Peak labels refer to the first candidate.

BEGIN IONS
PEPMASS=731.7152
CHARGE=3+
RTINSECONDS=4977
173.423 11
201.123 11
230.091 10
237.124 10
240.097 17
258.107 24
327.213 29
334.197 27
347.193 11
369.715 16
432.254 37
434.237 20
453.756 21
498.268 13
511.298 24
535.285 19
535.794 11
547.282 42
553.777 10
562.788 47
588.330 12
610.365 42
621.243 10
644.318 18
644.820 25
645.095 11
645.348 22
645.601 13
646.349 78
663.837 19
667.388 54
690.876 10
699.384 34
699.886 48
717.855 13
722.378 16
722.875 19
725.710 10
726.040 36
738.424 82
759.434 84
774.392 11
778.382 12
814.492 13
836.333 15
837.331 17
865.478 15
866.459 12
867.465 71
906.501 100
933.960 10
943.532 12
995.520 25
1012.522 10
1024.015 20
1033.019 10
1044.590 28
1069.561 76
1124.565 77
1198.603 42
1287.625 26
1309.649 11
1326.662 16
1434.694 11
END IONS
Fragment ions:
- 432.254: y_3
- 547.282: y_4
- 646.349: y_5
- 759.434: y_6
- 906.501: y_7
- 453.756: y_7²⁺
- 1069.561: y_8
- 535.285: y_8²⁺
- 1198.603: y_9
- 1326.662: y_10
- 663.837: y_10²⁺
- 933.960: y_16²⁺
- 327.213: b_3
- 511.298: b_5
- 610.365: b_6
- 667.388: b_7
- 334.197: b_7²⁺
- 738.424: b_8
- 369.715: b_8²⁺
- 867.465: b_9
- 434.237: b_9²⁺
- 995.520: b_10
- 498.268: b_10²⁺
- 1124.565: b_11
- 562.788: b_11²⁺
- 1287.625: b_12
- 644.318: b_12²⁺
- 1434.694: b_13
- 717.855: b_13²⁺
- 774.392: b_14²⁺
- 1024.015: b_18²⁺
- 1309.649: y_10-NH3
- 553.777: b_11-H2O²⁺
- 725.710: prec-H2O³⁺
- 726.040: prec-NH3³⁺
- 240.097: EQ-H2O internal
- 258.107: EQ internal
- 644.820: b_12²⁺ isotope
Best match: RVAPSVGAEQEYFLVDREK
ID confidence: 99%
Modifications: none; Monoisotopic mass: 2192.1226 Da; Bonds covered: 14 of 18; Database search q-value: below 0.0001; Residues whose order the peaks leave open: R1-A3, P4-S5, R17-E18

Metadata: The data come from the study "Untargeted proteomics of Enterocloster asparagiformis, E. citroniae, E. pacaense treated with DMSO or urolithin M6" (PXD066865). Anaerobic cultures treated 4 h with 50 µM urolithin M6 or DMSO; cells pelleted, PBS-washed, sonicated in Tris/NaCl lysis buffer with protease inhibitors; soluble proteins analysed by untargeted LC-MS/MS on an Orbitrap Fusion. Sample details: material: cell lysate; treatment: vehicle (DMSO); time: 4 h. Digestion protease: trypsin. Spectrometer: Orbitrap Fusion.